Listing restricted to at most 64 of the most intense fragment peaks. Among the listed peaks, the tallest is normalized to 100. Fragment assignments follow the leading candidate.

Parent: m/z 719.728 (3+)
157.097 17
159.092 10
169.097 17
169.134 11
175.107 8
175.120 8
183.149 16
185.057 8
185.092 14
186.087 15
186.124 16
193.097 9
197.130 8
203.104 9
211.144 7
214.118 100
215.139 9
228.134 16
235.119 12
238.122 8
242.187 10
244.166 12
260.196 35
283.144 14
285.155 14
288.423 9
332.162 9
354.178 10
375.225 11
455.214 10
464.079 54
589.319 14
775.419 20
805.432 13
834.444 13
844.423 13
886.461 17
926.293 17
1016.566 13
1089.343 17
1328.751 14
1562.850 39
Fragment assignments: b1 at 157.097, internal-PV-CO at 169.134, internal-AN at 186.087, a2 at 186.124, internal-PV at 197.130, b2 at 214.118, internal-PH at 235.119, y2-H2O at 242.187, y2 at 260.196, b3 at 285.155, y3 at 375.225, y5 at 589.319, y7 at 775.419, y8-NH3 at 886.461, y9 at 1016.566, y12 at 1328.751, y14 at 1562.850
Suggested sequence: (+57.02)-VGANPVPHAQILQSVVDDLK (confidence 0.90)
PTMs: carbamidomethylation on the N-terminus | Elemental formula: C95H157N27O30 | Calculated monoisotopic mass: 2156.1590 Da | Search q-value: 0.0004

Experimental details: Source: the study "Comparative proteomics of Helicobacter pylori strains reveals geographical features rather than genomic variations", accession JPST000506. Enzymatic digestion was performed using trypsin.